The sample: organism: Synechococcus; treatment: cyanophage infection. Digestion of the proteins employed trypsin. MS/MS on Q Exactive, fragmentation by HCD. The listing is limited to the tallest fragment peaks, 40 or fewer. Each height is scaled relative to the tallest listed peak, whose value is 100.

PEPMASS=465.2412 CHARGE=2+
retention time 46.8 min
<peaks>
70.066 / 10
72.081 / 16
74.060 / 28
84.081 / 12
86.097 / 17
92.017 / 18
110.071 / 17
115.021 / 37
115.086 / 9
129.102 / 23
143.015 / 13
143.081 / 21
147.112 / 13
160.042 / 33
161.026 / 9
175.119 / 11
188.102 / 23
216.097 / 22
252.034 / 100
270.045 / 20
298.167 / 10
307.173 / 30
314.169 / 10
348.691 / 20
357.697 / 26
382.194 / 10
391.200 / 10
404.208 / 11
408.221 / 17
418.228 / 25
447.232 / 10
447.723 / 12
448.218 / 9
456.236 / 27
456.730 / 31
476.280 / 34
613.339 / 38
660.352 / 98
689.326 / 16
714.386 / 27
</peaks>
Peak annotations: y5 (613.339); y4 (476.280); p-NH3²⁺ (456.730); y5²⁺ (307.173); immonium T (74.060); y6 (714.386); p-H2O²⁺ (456.236); y6²⁺ (357.697); a2 (188.102); b2 (216.097); y6-H2O²⁺ (348.691); immonium H (110.071); y7²⁺ (408.221); immonium L/I (86.097); y1 (175.119); y5-H2O²⁺ (298.167)
Possible identities:
* NTTHTLSR - 0.99
Modified residues: none
Calculated monoisotopic mass: 928.4726 Da
Bond coverage: 5 of 7
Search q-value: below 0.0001
Stretches of unproven order: T5-S7